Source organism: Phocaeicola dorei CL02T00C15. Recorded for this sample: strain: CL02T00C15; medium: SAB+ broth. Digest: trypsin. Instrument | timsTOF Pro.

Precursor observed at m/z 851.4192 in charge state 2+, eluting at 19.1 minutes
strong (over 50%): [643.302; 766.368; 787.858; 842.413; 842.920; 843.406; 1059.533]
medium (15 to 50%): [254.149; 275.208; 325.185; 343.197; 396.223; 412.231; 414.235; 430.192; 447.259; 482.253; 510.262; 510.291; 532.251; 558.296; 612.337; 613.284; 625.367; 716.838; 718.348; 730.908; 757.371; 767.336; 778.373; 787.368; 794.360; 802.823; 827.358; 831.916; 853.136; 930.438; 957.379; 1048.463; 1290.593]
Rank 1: GITAAGGDPEKEEDGKK (prob. 90%)
Chemical formula: C70H116N20O29
Precursor mass error: +1.3 ppm
Explained intensity: 56%
Order not shown by the fragments: G1-I2, T3-A4, G6-D8, P9-E13, D14-G15
Fragment matches: b8 at 643.302, parent-NH3(2+) at 842.920, y15(2+) at 766.368, parent-H2O(2+) at 842.413, y9 at 1059.533, y15-H2O(2+) at 757.371, b5 at 414.235, b4 at 343.197, b16(2+) at 778.373, y2 at 275.208, PEKEE internal at 613.284, b7-H2O at 510.262, y5-H2O at 558.296, b4-H2O at 325.185, b3-H2O at 254.149, b5-H2O at 396.223, EDGK internal at 430.192, y4 at 447.259